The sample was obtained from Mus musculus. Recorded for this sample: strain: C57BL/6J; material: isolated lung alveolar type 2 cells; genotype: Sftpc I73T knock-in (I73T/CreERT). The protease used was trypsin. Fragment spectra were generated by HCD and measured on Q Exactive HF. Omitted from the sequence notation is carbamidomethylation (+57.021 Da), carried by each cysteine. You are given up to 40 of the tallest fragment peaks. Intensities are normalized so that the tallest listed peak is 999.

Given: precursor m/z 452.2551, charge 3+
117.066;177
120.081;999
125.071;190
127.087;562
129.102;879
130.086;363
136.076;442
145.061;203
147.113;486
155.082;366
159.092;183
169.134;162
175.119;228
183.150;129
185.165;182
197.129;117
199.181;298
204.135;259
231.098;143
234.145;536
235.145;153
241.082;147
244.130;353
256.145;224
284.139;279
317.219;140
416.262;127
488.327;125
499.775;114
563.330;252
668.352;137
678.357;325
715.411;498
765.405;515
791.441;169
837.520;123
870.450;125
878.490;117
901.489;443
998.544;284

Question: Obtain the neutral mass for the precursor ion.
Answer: Neutral mass = 3 × (m/z − 1.00728) = 1353.743 Da.

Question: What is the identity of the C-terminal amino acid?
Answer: Residue: lysine (K).

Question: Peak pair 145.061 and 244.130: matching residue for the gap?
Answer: Observed difference: 99.069. Matching residue: valine (V). Residue mass: 99.068.

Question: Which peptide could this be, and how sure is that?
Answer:
1. SGVLPWLRPDSK (99%)

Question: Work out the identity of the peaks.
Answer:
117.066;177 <a2>
120.081;999 <?>
125.071;190 <?>
127.087;562 <?>
129.102;879 <y1-H2O>
130.086;363 <y1-NH3>
136.076;442 <?>
145.061;203 <b2>
147.113;486 <y1>
155.082;366 <?>
159.092;183 <immonium W>
169.134;162 <?>
175.119;228 <?>
183.150;129 <?>
185.165;182 <?>
197.129;117 <?>
199.181;298 <?>
204.135;259 <?>
231.098;143 <?>
234.145;536 <y2>
235.145;153 <?>
241.082;147 <?>
244.130;353 <b3>
256.145;224 <?>
284.139;279 <?>
317.219;140 <?>
416.262;127 <?>
488.327;125 <?>
499.775;114 <y8++>
563.330;252 <?>
668.352;137 <?>
678.357;325 <?>
715.411;498 <y6>
765.405;515 <int. PWLRPD>
791.441;169 <?>
837.520;123 <?>
870.450;125 <?>
878.490;117 <?>
901.489;443 <y7>
998.544;284 <y8>

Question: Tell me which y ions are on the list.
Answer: y1, y2, y6, y7 and y8.

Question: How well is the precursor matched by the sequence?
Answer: The calculated m/z comes out at 452.2541, for an error of +2.2 ppm.

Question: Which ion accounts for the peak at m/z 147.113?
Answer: m/z 147.113 represents y1, namely the last residue (K), charge 1+.